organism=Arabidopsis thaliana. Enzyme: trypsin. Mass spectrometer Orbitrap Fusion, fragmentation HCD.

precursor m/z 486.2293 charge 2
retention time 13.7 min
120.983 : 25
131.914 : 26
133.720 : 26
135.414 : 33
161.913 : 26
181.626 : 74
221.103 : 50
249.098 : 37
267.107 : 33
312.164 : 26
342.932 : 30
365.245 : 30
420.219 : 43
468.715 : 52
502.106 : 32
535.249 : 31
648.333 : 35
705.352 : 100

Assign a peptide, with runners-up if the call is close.
EHGIDSTGR
Match probability: 99%

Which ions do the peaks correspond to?
249.098 [b2-H2O]; 267.107 [b2]; 420.219 [y4]; 535.249 [y5]; 648.333 [y6]; 705.352 [y7]

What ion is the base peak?
Peak m/z 705.352 -> y7: the last 7 residues (GIDSTGR), charge 1+.